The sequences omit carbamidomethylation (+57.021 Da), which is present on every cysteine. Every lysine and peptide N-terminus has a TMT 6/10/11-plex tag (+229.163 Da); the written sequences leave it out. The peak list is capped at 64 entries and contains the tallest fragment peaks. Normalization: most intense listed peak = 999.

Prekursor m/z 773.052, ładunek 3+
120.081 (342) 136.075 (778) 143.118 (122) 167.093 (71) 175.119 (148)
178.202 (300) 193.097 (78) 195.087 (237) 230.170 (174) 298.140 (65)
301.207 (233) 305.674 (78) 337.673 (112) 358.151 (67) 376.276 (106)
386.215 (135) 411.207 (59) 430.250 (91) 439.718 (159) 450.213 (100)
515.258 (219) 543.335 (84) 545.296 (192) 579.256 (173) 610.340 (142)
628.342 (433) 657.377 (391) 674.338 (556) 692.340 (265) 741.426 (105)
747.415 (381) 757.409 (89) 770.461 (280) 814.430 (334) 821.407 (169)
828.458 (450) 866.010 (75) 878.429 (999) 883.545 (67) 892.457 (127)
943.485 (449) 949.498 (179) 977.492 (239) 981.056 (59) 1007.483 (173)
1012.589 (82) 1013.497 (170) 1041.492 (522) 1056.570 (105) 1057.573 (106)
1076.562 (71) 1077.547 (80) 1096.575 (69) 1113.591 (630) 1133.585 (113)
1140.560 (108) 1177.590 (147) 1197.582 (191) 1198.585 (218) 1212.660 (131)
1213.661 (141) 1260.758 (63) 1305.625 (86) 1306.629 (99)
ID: APM[Oxidation]EFGYVGIDSILEQM[Oxidation]R - high, 99%
Formula: C99[13C]4H162N23[15N]O32S2
Bond coverage: 14 of 17
Protein match: Septin-9 (Septin9, Q80UG5)
Protein positions: 270-287
Species: Mus musculus
Measured neutral mass: 2316.134 Da
Stretches of unproven order: P2-M3, S12-I13, Q16-M17
Peaks accounted for: y1+ = 175.119, y3+ = 450.213, y4+ = 579.256, y5+ = 692.340, y7+ = 892.457, y8+ = 1007.483, y10+ = 1177.590, b1+ = 301.207, b3+ = 545.296, b4+ = 674.338, b5+ = 821.407, b6+ = 878.429, b7+ = 1041.492, b8+ = 1140.560, b9+ = 1197.582, y3-CH4SO+ = 386.215, y4-CH4SO+ = 515.258, y5-CH4SO+ = 628.342, y6-CH4SO+ = 741.426, y7-CH4SO+ = 828.458, y8-CH4SO+ = 943.485, y9-CH4SO+ = 1056.570, y10-CH4SO+ = 1113.591, y11-CH4SO+ = 1212.660, b4-CH4SO+ = 610.340, b5-CH4SO+ = 757.409, b6-CH4SO+ = 814.430, b7-CH4SO+ = 977.492, b8-CH4SO+ = 1076.562, b9-CH4SO+ = 1133.585, a7+ = 1013.497, F immonium = 120.081, Y immonium = 136.075, whole tag = 230.170, y9-CH4SO+ M+1 = 1057.573, b9+ M+1 = 1198.585, y11-CH4SO+ M+1 = 1213.661

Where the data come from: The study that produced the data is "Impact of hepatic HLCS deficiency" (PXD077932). Source species: Mus musculus. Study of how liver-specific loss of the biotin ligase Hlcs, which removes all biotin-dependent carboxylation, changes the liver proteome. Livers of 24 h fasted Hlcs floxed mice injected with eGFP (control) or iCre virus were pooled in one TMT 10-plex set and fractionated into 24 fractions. Sample conditions: run type: fraction series; material: liver; genotype: Hlcs floxed; time: 24 h fasted; tmt mix: eGFP-injected control and iCre-injected Hlcs liver knockout; fraction: 2. The digesting enzyme was trypsin. The peptide ions were fragmented by HCD; the mass spectrometer was Orbitrap Fusion Lumos.